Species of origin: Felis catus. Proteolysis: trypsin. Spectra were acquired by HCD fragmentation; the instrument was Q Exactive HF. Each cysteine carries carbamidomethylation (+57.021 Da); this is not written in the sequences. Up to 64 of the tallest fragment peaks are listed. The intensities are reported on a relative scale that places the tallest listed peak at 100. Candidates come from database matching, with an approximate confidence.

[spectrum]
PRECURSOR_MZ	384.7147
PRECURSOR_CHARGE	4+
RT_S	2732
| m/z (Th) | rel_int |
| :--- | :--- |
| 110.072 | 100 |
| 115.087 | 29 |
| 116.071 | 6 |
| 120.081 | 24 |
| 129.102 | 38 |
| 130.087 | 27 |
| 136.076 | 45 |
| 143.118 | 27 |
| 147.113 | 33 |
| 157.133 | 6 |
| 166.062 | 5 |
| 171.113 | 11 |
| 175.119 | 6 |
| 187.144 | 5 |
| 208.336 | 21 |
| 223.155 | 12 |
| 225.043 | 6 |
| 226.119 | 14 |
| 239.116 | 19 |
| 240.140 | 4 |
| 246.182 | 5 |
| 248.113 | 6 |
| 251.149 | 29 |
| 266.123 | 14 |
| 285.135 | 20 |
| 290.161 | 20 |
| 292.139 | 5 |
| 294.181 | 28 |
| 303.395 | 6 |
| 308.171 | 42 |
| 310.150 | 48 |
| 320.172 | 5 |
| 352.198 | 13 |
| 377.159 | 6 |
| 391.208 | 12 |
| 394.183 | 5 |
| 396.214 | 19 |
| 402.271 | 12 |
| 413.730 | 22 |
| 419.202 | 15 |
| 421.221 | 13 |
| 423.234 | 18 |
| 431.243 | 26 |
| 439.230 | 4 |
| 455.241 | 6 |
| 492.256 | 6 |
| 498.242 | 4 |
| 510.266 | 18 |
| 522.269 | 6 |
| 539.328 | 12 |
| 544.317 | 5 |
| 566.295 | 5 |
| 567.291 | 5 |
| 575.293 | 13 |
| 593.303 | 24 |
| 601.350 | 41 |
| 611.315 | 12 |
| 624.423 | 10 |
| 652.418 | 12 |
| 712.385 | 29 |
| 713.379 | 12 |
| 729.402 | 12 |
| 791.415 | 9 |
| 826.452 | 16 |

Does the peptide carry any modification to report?
No modifications to list.

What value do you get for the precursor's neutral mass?
Subtract 1.00728 from the m/z and multiply the result by 4: 1534.830 Da.

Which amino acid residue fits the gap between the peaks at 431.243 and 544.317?
A gap of 113.074 fits leucine or isoleucine (L/I), residue mass 113.084.

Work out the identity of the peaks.
y1 +K 147.113; y2 +F 294.181; y3 +H 431.243; y4 +L 544.317; y5 +G 601.350; y6 +Q 729.402; y7 +P 826.452; y7^2 413.730; b2 +VA 171.113; y1-H2O 129.102; y1-NH3 130.087; y6-NH3 712.385; b4-H2O 391.208; a2 143.118; internal-ATH-H2O 292.139; internal-GLH 308.171; internal-ATH 310.150; internal-THL 352.198; internal-ATHL 423.234; internal-THLS 439.230; internal-GLHF 455.241; imm H 110.072; imm F 120.081

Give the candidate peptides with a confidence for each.
VATHLSTPQGLHFK
Confidence: almost certain, 99%

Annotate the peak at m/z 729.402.
The m/z 729.402 peak is y6, meaning the last 6 residues (QGLHFK), charge 1+.

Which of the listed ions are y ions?
y1, y2, y3, y4, y5, y6 and y7.